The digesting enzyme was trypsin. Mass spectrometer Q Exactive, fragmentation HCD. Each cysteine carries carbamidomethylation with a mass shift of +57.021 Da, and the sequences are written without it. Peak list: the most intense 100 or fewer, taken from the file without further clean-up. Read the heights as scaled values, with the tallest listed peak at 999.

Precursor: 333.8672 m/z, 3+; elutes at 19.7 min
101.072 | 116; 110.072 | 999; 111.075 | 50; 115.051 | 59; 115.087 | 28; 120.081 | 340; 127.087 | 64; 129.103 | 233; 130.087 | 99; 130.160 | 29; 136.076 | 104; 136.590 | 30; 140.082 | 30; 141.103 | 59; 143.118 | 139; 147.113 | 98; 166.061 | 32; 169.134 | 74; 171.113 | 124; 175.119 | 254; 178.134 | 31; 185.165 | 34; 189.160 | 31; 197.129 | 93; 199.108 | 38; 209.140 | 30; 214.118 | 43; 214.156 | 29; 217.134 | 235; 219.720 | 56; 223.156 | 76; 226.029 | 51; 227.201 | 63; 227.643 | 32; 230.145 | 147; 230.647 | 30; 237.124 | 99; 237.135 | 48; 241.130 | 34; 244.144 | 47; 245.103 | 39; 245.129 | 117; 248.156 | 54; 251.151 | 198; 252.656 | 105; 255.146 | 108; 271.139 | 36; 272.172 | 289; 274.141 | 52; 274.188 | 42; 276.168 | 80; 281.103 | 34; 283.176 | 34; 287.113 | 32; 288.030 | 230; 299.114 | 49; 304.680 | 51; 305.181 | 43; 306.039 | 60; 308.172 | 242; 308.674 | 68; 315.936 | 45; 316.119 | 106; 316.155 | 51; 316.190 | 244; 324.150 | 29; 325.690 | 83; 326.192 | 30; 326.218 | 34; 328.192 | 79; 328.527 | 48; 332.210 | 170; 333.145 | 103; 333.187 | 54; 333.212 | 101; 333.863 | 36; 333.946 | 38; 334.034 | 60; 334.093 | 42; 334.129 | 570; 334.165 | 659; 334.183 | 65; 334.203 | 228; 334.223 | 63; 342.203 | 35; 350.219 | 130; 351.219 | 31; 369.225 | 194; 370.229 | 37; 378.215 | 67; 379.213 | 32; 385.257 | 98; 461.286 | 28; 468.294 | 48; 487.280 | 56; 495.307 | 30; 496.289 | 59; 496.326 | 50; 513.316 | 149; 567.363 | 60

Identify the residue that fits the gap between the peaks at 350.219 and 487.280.
A gap of 137.061 fits histidine (H), residue mass 137.059.

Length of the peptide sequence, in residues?
8 amino acid residues.

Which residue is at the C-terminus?
R, arginine.

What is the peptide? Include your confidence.
1. HLVHQIPR | 99%

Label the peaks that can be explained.
110.072: imm H, 272.172: y2, 175.119: y1, 308.172: b5²⁺, 251.151: b2, 332.210: b3-H2O, 513.316: y4, 350.219: b3, 101.072: imm Q, 255.146: y2-NH3, 385.257: y3, 325.690: y5²⁺, 328.192: parent-NH3³⁺, 223.156: a2, 308.674: b5²⁺ M+1, 496.289: y4-NH3, 487.280: b4, 111.075: imm H M+1, 328.527: parent-NH3³⁺ M+1, 244.144: b4²⁺, 379.213: internal HQI, 351.219: b3 M+1, 495.307: y4-H2O, 136.590: y2²⁺, 326.192: y5²⁺ M+1

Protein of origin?
Midasin (MDN1, Q9NU22), residues 2754 to 2761.

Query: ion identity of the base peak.
m/z 110.072 is imm H: the immonium ion of histidine.

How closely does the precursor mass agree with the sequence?
Calculated m/z 333.8664 implies an error of +2.4 ppm.

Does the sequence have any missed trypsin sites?
Zero missed sites.